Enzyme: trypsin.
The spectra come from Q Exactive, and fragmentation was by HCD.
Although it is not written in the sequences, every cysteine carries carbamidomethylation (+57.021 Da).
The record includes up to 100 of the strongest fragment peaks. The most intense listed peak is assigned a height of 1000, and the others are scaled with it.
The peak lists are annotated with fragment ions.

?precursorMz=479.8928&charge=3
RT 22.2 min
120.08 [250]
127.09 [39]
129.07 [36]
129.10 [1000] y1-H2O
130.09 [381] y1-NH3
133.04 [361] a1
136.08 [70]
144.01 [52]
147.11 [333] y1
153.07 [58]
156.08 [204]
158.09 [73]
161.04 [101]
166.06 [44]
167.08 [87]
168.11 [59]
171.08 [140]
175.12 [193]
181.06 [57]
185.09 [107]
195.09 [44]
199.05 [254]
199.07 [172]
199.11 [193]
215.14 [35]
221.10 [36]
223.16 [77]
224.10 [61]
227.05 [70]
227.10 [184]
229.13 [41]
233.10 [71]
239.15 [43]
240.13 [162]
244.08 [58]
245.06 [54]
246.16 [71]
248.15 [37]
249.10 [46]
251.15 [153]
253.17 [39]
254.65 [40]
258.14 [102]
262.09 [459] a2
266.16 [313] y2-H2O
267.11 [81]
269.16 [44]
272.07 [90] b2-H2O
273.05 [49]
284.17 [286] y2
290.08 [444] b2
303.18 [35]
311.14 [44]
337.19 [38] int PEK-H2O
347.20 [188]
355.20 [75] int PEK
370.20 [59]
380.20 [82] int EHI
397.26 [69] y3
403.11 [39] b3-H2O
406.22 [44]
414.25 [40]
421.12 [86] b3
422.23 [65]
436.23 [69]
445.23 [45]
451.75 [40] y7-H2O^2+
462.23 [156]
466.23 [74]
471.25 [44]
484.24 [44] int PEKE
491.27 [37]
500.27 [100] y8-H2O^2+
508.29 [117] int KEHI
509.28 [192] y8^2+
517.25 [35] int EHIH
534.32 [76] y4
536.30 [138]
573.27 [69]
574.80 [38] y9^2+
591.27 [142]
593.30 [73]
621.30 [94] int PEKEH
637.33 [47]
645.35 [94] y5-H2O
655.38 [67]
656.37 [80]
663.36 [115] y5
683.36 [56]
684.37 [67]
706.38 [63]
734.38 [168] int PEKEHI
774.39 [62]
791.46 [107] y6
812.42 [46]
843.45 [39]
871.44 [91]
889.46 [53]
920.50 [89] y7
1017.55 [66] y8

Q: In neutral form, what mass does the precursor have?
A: 1436.657 Da. Working: subtract the proton mass 1.00728 from the m/z, then multiply by 3.

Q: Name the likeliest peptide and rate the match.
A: CEMPEKEHIHK (high)

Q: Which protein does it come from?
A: DUF4261 domain-containing protein (TDE_0553, Q73Q90), residues 38 to 48.

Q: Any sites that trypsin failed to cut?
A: Total missed: 1 (after K6).